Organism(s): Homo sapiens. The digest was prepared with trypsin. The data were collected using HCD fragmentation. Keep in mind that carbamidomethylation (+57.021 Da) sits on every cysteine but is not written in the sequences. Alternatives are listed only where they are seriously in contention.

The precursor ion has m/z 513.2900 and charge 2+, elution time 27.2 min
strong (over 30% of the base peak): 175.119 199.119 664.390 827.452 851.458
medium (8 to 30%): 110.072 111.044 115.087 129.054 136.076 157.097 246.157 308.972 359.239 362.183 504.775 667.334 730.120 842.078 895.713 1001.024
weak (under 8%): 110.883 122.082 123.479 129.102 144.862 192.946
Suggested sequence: [+42.0106]-RYPAHLAR (good)
Modified residues: acetylation on the N-terminus; Bonds covered: 5 of 7; Protein: dCTP pyrophosphatase 1 (DCTPP1, Q9H773); Position in protein: 128-135; Measured neutral mass: 1024.565 Da; Order not fixed by the main ion series: P3-H5
Ions assigned: 110.07 [H immonium], 136.08 [Y immonium], 175.12 [y1], 199.12 [b1], 246.16 [y2], 359.24 [y3], 362.18 [b2], 504.78 [p-NH3^2], 664.39 [y6], 667.33 [b5], 827.45 [y7], 851.46 [b7]